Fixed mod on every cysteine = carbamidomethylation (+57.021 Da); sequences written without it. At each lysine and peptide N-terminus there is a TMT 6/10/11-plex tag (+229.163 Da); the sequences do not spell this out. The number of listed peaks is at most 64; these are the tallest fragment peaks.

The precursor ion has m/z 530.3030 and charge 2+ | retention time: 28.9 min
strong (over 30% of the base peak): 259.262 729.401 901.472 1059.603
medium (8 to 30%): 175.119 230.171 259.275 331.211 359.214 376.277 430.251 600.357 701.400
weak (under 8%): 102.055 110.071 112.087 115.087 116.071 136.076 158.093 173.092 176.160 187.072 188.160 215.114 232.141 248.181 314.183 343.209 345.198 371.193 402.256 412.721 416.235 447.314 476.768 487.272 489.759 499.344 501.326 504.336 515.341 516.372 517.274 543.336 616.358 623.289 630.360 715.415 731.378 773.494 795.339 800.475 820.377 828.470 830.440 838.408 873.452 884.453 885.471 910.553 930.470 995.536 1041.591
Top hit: EALGEVGR, near certain, 99%
PTMs: only the fixed ones | Chemical formula: C42[13C]4H79N12[15N]O15 | Calculated monoisotopic mass: 1058.5923 Da | Explained intensity: 55% | Backbone bonds with an ion: 7 of 7 | Protein match: Malonate-semialdehyde dehydrogenase (iolA, P42412) | Order taken from the database: none
Fragment assignments: 102.055: imm E | 112.087: imm R-NH3 | 158.093: y1-NH3 | 175.119: y1 | 215.114: y2-NH3 | 230.171: intact tag | 232.141: y2 | 314.183: y3-NH3 | 331.211: y3 | 359.214: b1 | 371.193: internal ALGE | 402.256: a2 | 430.251: b2 | 515.341: a3 | 517.274: y5 | 543.336: b3 | 600.357: b4 | 630.360: y6 | 701.400: y7 | 729.401: b5 | 800.475: a6 | 828.470: b6 | 1059.603: precursor

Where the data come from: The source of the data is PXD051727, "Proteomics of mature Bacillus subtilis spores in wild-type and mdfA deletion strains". Source organism: Bacillus subtilis PY79. Experimental condition: strain: PY79; material: mature spores; extract: high pH reversed-phase peptide fraction; fraction: 1. The protease used was trypsin. Instrument of acquisition: Orbitrap Fusion.